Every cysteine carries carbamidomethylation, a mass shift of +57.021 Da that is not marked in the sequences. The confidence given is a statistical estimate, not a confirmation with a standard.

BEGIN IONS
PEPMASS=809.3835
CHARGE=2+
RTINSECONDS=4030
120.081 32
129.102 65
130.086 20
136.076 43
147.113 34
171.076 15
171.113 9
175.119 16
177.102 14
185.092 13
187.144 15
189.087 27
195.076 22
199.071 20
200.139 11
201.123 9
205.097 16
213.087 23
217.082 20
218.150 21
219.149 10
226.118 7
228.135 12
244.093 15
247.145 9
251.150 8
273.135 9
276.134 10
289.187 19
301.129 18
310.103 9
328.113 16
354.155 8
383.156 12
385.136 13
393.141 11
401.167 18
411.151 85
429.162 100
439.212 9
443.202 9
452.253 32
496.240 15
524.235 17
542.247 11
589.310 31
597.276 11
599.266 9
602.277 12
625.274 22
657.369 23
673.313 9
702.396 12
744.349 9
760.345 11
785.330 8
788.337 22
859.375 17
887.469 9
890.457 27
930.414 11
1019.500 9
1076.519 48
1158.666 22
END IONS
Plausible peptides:
- [-17.0265]-QTDTLGEGMLHYAAK (secure, 99%)
Modifications: cyclisation to pyroglutamate on the N-terminus
Chemical formula: C70H108N18O24S
Theoretical neutral mass: 1616.7505 Da
Intensity explained: 69%
Cleavages seen: 13 of 14
Protein match: Ankyrin repeat protein (TDE_2693, Q73J83)
Measured neutral mass: 1616.752 Da
What each peak is:
| m/z | ion |
|---|---|
| 147.113 | y1 |
| 218.150 | y2 |
| 289.187 | y3 |
| 452.253 | y4 |
| 589.310 | y5 |
| 702.396 | y6 |
| 890.457 | y8 |
| 1019.500 | y9 |
| 1076.519 | y10 |
| 213.087 | b2 |
| 328.113 | b3 |
| 429.162 | b4 |
| 542.247 | b5 |
| 599.266 | b6 |
| 785.330 | b8 |
| 129.102 | y1-18 |
| 130.086 | y1-17 |
| 200.139 | y2-18 |
| 201.123 | y2-17 |
| 195.076 | b2-18 |
| 310.103 | b3-18 |
| 411.151 | b4-18 |
| 524.235 | b5-18 |
| 185.092 | a2 |
| 401.167 | a4 |
| 171.113 | int(LG) |
| 189.087 | int(TD-28) |
| 199.071 | int(TD-18) |
| 217.082 | int(TD) |
| 244.093 | int(GEG) |
| 251.150 | int(LH) |
| 273.135 | int(HY-28) |
| 301.129 | int(HY) |
| 439.212 | int(GMLH) |
| 443.202 | int(HYAA) |
| 136.076 | imm. Y |

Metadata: In terms of species, the sample is from Treponema denticola ATCC 35405. The sample: strain: ATCC 35405. Proteins were proteolysed with trypsin. Tandem mass spectra were obtained on Q Exactive.